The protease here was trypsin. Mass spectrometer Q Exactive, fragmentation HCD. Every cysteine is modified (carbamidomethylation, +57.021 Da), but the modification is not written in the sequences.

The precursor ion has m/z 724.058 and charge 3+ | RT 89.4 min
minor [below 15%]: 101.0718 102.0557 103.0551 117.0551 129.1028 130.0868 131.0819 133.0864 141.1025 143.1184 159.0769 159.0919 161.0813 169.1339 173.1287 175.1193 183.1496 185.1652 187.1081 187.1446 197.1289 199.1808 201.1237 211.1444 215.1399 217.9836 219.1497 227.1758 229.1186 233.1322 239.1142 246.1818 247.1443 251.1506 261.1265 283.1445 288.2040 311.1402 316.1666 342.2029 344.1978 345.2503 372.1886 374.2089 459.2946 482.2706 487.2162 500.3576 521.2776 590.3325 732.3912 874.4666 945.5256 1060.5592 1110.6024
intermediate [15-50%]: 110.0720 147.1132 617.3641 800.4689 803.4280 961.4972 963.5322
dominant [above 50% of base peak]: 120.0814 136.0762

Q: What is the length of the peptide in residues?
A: Its length is 19 residues.

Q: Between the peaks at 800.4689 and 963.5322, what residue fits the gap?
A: Measured gap 163.0633 versus residue mass 163.0633: a match to tyrosine (Y).

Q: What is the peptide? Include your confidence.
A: K[GG]FSLPLYFVSAADGTNVVK, near certain

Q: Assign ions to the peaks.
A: 120.08 -> immonium F, 136.08 -> immonium Y, 800.47 -> b6, 963.53 -> b7, 961.50 -> y10, 803.43 -> y8, 617.36 -> y6, 147.11 -> y1, 732.39 -> y7, 201.12 -> internal-SL, 129.10 -> y1-H2O, 130.09 -> y1-NH3, 874.47 -> y9, 590.33 -> b4, 159.08 -> internal-SA, 211.14 -> internal-LP, 219.15 -> internal-FV-CO, 246.18 -> y2, 183.15 -> internal-LP-CO, 1110.60 -> b8, 283.14 -> internal-YF-CO, 1060.56 -> y11, 482.27 -> b7^2+, 372.19 -> internal-GTNV, 311.14 -> internal-YF, 459.29 -> y4, 131.08 -> internal-SA-CO, 173.13 -> y3^2+, 187.11 -> internal-VS, 247.14 -> internal-FV, 345.25 -> y3, 374.21 -> internal-PLY, 521.28 -> internal-PLYF, 945.53 -> b7-H2O, 344.20 -> b5^2+

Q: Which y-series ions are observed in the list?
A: y1, y2, y3, y4, y6, y7, y8, y9, y10 and y11.